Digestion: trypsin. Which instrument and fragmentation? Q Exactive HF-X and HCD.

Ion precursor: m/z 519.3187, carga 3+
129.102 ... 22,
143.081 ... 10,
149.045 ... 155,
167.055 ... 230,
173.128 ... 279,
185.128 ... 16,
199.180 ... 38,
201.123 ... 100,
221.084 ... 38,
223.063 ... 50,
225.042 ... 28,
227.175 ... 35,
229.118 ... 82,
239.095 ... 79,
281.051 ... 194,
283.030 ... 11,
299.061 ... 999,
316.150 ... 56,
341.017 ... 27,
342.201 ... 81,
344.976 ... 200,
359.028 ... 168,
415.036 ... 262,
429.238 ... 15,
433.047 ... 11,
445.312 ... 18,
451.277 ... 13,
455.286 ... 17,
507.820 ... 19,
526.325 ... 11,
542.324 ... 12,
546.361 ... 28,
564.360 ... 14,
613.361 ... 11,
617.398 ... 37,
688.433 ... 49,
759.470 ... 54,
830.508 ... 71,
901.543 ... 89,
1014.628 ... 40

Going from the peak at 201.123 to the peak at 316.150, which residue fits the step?
The two peaks differ by 115.027; this matches aspartate (D), residue mass 115.027.

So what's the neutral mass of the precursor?
1554.934 Da, where the mass equals 3 times (m/z − 1.00728).

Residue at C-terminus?
Lysine (K)

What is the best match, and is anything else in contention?
- SLDLLLAAAAATGKLK: 0.99

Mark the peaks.
129.102 = y1-H2O, 173.128 = a2, 201.123 = b2, 316.150 = b3, 342.201 = internal LDL, 429.238 = b4, 445.312 = y4, 451.277 = y10 2+, 455.286 = internal LDLL, 507.820 = y11 2+, 542.324 = b5, 546.361 = y5, 564.360 = y12 2+, 617.398 = y6, 688.433 = y7, 759.470 = y8, 830.508 = y9, 901.543 = y10, 1014.628 = y11

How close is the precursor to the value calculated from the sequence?
Calculated m/z 519.3188 implies an error of -0.1 ppm.

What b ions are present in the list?
b2, b3, b4 and b5.

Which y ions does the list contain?
y4, y5, y6, y7, y8, y9, y10, y11 and y12.

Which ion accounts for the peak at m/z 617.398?
The peak at m/z 617.398 is assigned to y6, which represents the last 6 residues (ATGKLK), charge 1+.